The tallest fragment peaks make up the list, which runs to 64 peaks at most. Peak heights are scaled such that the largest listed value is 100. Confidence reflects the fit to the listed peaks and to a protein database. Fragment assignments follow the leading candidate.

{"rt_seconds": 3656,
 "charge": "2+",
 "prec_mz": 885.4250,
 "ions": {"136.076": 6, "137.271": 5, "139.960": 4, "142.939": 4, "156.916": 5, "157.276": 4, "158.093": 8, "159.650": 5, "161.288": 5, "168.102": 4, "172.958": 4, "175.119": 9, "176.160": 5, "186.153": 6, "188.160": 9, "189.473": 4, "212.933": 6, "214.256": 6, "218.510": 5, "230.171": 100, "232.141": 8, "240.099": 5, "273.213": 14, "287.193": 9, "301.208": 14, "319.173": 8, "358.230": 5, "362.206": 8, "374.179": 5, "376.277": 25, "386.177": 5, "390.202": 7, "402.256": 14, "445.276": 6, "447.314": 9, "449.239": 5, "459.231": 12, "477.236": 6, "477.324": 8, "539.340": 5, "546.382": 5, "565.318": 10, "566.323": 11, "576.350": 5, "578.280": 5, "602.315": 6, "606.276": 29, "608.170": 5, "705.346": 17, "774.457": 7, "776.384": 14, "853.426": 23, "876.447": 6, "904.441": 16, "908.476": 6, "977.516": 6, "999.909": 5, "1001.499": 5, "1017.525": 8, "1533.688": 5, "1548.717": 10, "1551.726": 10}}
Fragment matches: {"175.119": "y1", "232.141": "y2", "319.173": "y3", "390.202": "b1", "477.236": "b2", "606.276": "b3", "705.346": "b4", "776.384": "b5", "904.441": "b6", "1017.525": "b7", "158.093": "y1-NH3", "459.231": "y5-CH4SO", "1001.499": "y10-CH4SO", "362.206": "a1", "449.239": "a2", "578.280": "a3", "876.447": "a6", "853.426": "p-CH4SO(2+)", "230.171": "cleaved tag"}
Proposed sequence: [+229.1629]-C[+57.0215]SEVAQLTEGM[+15.9949]SGR
Confidence: 99%
PTMs: a TMT 6/10/11-plex tag on the N-terminus, carbamidomethylation on C1 and oxidation on M11 | Formula: C67[13C]4H121N20[15N]O27S2 | Precursor error: +3.8 ppm | Intensity explained: 49% | Bonds covered: 10 of 13 | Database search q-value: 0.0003 | Taxon: Mus musculus | Neutral mass: 1768.835 Da

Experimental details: Sample organism: Mus musculus. Sample conditions: material: spinal cord, Triton X-100 insoluble fraction; extract: 0.5% Triton X-100 insoluble fraction. The protein sample was treated with trypsin for digestion. Source instrument: Orbitrap Fusion Lumos.